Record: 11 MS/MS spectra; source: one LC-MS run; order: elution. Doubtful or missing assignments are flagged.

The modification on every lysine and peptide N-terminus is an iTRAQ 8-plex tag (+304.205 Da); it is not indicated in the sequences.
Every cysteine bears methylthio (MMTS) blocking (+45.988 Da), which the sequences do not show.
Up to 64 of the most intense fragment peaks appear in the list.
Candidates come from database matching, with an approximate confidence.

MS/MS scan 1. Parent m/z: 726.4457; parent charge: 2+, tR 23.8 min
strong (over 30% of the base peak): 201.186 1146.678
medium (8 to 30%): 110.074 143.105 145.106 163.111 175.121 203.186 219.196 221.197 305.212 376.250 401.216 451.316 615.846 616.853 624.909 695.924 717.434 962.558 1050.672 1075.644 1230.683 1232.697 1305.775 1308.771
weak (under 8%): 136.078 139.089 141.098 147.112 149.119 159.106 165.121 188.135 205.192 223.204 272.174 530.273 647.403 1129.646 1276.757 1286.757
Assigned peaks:
* 175.121 = y1+
* 401.216 = y3+
* 962.558 = y5+
* 1075.644 = y6+
* 376.250 = b1+
* 1050.672 = b4+
* 1276.757 = b6+
* 717.434 = parent-NH3++
* 305.212 = tag ion
Peptide call: ALKEPER isolated at M+1
Probability: 90%
Intensity explained: 23%; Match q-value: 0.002; Neutral mass: 1450.877 Da (M+1 peak)

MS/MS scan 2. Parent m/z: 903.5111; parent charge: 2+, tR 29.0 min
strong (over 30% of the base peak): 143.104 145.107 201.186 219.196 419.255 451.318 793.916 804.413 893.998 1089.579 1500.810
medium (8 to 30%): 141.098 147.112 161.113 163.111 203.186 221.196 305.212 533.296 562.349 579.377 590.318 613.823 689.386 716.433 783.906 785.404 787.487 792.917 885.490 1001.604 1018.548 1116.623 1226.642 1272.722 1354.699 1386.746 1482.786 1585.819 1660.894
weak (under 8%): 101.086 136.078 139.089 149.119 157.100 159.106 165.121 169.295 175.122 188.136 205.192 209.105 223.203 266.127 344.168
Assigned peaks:
* 451.318 = y1+
* 579.377 = y2+
* 716.433 = y3+
* 1001.604 = y6+
* 1116.623 = y7+
* 1272.722 = y9+
* 1386.746 = y10+
* 419.255 = b1+
* 533.296 = b2+
* 590.318 = b3+
* 689.386 = b4+
* 804.413 = b5+
* 1018.548 = b7+
* 1089.579 = b8+
* 1226.642 = b9+
* 613.823 = b9++
* 1354.699 = b10+
* 562.349 = y2-NH3+
* 893.998 = parent-H2O++
* 209.105 = internal AH
* 305.212 = tag ion
Peptide call: NNGVDTLAHQK isolated at M+1
Probability: 99%
Intensity explained: 44%; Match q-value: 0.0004; Neutral mass: 1805.008 Da (M+1 peak)

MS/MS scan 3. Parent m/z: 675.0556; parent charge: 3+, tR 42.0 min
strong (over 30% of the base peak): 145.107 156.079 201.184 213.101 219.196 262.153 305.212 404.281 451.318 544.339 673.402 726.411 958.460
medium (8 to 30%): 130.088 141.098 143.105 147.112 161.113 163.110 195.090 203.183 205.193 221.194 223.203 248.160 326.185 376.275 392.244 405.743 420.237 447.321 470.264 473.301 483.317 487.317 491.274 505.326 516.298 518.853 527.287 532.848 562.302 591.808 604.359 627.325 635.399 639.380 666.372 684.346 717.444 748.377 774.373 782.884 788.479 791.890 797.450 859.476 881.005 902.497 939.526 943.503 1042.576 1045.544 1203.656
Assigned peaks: none
Peptide call: no reliable match
Neutral mass: 2022.145 Da

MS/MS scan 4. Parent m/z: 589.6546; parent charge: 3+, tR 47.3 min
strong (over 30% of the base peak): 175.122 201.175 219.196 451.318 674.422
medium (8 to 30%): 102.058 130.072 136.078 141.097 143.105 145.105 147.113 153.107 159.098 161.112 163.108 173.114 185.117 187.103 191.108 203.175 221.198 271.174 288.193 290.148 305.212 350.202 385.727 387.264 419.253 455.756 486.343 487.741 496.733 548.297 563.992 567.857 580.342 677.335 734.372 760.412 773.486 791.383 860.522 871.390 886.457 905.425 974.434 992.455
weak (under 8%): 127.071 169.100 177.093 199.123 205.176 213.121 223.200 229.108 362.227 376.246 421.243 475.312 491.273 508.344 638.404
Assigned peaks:
* 175.122 = y1+
* 387.264 = y3+
* 486.343 = y4+
* 674.422 = y6+
* 773.486 = y7+
* 860.522 = y8+
* 419.253 = b1+
* 548.297 = b2+
* 677.335 = b3+
* 734.372 = b4+
* 791.383 = b5+
* 905.425 = b6+
* 992.455 = b7+
* 271.174 = y2-NH3+
* 974.434 = b7-H2O+
* 305.212 = tag ion
Peptide call: NEEGGNSVSTVVLR isolated at M+2
Probability: 99%
Intensity explained: 37%; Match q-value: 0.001; Neutral mass: 1765.942 Da (M+2 peak)

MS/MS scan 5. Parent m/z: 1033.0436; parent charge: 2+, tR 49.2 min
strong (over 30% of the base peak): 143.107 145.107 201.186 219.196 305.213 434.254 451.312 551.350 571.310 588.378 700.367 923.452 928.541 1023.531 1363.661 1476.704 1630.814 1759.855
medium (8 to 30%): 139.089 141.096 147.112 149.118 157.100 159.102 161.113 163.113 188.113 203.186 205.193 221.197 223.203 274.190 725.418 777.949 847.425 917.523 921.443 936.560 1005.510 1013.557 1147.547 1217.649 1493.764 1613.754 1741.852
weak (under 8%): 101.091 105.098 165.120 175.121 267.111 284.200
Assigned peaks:
* 451.312 = y1+
* 588.378 = y2+
* 917.523 = y5+
* 1217.649 = y7+
* 1493.764 = y9+
* 1630.814 = y10+
* 434.254 = b1+
* 571.310 = b2+
* 700.367 = b3+
* 847.425 = b4+
* 1147.547 = b6+
* 1476.704 = b9+
* 1613.754 = b10+
* 1013.557 = y6-H2O+
* 1023.531 = parent-H2O++
* 305.213 = tag ion
Peptide call: EHEFWNSEIHK isolated at M+1
Probability: 99%
Intensity explained: 45%; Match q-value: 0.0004; Neutral mass: 2064.073 Da (M+1 peak)

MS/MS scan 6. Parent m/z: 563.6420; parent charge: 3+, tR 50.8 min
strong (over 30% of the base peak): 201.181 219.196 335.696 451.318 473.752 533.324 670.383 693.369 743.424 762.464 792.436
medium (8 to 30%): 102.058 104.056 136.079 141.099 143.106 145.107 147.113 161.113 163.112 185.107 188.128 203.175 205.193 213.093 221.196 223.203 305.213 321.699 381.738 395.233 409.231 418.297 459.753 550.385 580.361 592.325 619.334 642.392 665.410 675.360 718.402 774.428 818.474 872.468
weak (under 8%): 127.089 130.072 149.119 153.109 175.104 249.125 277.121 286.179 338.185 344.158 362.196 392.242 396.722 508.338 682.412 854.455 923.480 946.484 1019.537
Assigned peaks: none
Peptide call: not identified
Neutral mass: 1687.904 Da

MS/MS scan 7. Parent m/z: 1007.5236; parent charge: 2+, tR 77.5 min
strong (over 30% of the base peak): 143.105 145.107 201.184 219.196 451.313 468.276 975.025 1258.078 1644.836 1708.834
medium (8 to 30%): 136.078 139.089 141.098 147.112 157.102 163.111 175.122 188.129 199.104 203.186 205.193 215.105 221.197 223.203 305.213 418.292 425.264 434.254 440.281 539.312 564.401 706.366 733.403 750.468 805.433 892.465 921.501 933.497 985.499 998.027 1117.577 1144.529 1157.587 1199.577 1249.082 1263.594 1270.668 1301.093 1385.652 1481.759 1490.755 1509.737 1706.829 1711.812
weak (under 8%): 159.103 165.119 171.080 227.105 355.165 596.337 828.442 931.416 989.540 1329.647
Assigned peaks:
* 451.313 = y1+
* 564.401 = y2+
* 750.468 = y4+
* 1157.587 = y7+
* 1270.668 = y8+
* 468.276 = b1+
* 539.312 = b2+
* 596.337 = b3+
* 985.499 = b6+
* 1263.594 = b8+
* 921.501 = b6-CH4SO+
* 1385.652 = b10-CH4SO+
* 440.281 = a1+
* 975.025 = parent-CH4SO++
* 998.027 = parent-H2O++
* 136.078 = Imm-Y
* 305.213 = tag ion
Peptide call: YAGM[Oxidation]LEYDGELK isolated at M+1
Probability: 99%
Intensity explained: 33%; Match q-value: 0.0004; Neutral mass: 2013.033 Da (M+1 peak)

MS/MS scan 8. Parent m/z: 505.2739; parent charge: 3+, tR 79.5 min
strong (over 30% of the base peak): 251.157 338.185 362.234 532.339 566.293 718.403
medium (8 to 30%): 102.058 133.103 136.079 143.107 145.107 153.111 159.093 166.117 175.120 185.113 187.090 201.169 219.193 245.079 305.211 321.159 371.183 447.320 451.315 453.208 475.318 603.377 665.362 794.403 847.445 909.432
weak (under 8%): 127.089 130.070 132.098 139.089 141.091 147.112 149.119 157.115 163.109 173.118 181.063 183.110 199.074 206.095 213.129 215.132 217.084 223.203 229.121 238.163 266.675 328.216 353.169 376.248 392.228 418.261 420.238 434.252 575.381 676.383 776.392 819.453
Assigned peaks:
* 175.120 = y1+
* 338.185 = y2+
* 453.208 = y3+
* 566.293 = y4+
* 665.362 = y5+
* 794.403 = y6+
* 909.432 = y7+
* 362.234 = b1+
* 475.318 = b2+
* 532.339 = b3+
* 603.377 = b4+
* 718.403 = b5+
* 847.445 = b6+
* 321.159 = y2-NH3+
* 776.392 = y6-H2O+
* 447.320 = a2+
* 575.381 = a4+
* 819.453 = a6+
* 217.084 = internal DE-CO
* 245.079 = internal DE
* 305.211 = tag ion
Peptide call: GLGADEVLDYR isolated at M+2
Probability: 99%
Intensity explained: 58%; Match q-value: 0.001; Neutral mass: 1512.800 Da (M+2 peak)

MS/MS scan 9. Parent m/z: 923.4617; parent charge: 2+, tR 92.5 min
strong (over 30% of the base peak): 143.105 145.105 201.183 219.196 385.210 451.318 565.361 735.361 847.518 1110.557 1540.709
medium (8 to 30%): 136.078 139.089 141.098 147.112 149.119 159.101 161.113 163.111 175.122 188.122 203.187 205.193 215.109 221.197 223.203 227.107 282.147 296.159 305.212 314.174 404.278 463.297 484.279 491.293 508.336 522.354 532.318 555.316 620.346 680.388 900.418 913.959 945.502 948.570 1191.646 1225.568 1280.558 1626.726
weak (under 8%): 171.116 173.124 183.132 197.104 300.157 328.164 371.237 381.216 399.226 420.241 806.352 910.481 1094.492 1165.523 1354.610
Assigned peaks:
* 451.318 = y1+
* 508.336 = y2+
* 565.361 = y3+
* 680.388 = y4+
* 900.418 = y6+
* 1110.557 = y8+
* 1225.568 = y9+
* 1354.610 = y10+
* 491.293 = b1+
* 735.361 = b3+
* 945.502 = b5+
* 1094.492 = b6+
* 1165.523 = b7+
* 1280.558 = b8+
* 463.297 = a1+
* 913.959 = parent-H2O++
* 305.212 = tag ion
Peptide call: WEDPICAN[Deamidated]GGK isolated at M+1
Probability: 90%
Intensity explained: 35%; Neutral mass: 1844.909 Da (M+1 peak)

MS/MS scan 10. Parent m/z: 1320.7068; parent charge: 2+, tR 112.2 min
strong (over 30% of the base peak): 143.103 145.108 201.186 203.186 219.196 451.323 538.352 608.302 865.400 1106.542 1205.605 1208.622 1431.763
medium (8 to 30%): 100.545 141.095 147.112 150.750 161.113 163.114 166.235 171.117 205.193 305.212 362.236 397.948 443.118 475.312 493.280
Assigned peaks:
* 451.323 = y1+
* 538.352 = y2+
* 1208.622 = y8+
* 362.236 = b1+
* 493.280 = b2+
* 608.302 = b3+
* 865.400 = b6+
* 1106.542 = b8+
* 1205.605 = b9+
* 1431.763 = b11+
* 305.212 = tag ion
Peptide call: GMDGEALQVILPSEEEVSK isolated at M+1
Probability: 99%
Intensity explained: 54%; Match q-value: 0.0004; Neutral mass: 2639.399 Da (M+1 peak)

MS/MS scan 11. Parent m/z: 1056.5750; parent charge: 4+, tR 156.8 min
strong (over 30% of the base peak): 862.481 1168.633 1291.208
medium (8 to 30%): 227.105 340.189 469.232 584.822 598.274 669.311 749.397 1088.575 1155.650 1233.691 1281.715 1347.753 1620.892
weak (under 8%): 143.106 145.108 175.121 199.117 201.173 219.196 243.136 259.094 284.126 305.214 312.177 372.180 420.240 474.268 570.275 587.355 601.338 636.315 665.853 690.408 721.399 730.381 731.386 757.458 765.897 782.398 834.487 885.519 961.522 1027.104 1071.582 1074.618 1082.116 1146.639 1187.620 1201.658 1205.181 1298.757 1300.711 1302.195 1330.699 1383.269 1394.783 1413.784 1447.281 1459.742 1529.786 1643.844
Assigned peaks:
* 175.121 = y1+
* 474.268 = y4+
* 587.355 = y5+
* 757.458 = y7+
* 885.519 = y8+
* 1071.582 = y10+
* 1168.633 = y11+
* 584.822 = y11++
* 1281.715 = y12+
* 1394.783 = y13+
* 1620.892 = y15+
* 1027.104 = y16++
* 420.240 = b1+
* 636.315 = b3+
* 749.397 = b4+
* 862.481 = b5+
* 731.386 = b4-H2O+
* 721.399 = a4+
* 834.487 = a5+
* 227.105 = internal PE
* 243.136 = internal EL
* 259.094 = internal EE
* 284.126 = internal PGE
* 340.189 = internal PEI
* 372.180 = internal ELE
* 305.214 = tag ion
Peptide call: DESLIAELEEALN[Deamidated]GIEHKPEIIPGEQGIIEVAR isolated at M+2
Probability: 50%
Lower-ranked matches: DESLIAELEEALNGIEHKPEIIPGEQGIIEVAR isolated at M+3 (prob. 40%)
Neutral mass: 4222.271 Da (M+2 peak)

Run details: The study's record names Lupinus albus and Lupinus mutabilis. Experimental condition: material: embryonic axes; time: 96 h in vitro culture; medium: Heller medium. Cleaved with trypsin. Acquisition instrument: Q Exactive.